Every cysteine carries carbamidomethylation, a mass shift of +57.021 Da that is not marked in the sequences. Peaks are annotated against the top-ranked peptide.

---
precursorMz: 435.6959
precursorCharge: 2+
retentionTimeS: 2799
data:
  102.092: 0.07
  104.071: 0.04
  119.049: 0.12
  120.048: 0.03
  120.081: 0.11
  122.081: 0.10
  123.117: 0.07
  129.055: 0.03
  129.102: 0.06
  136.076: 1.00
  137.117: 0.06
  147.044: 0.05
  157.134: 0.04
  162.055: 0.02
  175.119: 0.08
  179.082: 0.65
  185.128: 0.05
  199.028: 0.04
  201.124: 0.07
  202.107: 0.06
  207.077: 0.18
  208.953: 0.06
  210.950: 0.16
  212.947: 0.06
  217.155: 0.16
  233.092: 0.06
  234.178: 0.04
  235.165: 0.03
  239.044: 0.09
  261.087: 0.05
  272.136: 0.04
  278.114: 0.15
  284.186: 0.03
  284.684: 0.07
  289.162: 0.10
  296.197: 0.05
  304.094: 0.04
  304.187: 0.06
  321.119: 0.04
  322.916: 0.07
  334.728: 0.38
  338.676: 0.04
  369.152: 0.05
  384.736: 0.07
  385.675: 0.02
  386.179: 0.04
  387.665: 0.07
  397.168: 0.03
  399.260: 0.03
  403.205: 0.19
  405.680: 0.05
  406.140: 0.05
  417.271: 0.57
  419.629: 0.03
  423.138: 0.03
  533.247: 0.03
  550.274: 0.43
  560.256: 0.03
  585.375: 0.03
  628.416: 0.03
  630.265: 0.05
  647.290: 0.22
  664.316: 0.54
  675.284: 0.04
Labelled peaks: 175.119 [y1]; 289.162 [y2]; 403.205 [y3]; 550.274 [y4]; 664.316 [y5]; 207.077 [b1]; 321.119 [b2]; 272.136 [y2-NH3]; 386.179 [y3-NH3]; 533.247 [y4-NH3]; 647.290 [y5-NH3]; 304.094 [b2-NH3]; 179.082 [a1]; 120.081 [immonium F]; 136.076 [immonium Y]
Hits:
* (carb)-YNFNNR (confidence 99%)
Mods: carbamylation on the N-terminus | Error: -0.9 ppm | Protein's organism: Homo sapiens | Observed mass: 869.377 Da

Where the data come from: Species of origin: Homo sapiens. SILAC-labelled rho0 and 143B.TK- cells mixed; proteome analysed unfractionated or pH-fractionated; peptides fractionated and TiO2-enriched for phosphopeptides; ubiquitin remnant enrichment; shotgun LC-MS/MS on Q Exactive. Conditions of this sample: material: cells; strain: 143B.TK- and its rho0 derivative (mixed); method: SILAC labelling, Q Exactive; silac mix: rho0 cells versus parental 143B.TK- cells. The digestion used trypsin. Peptides were fragmented with HCD.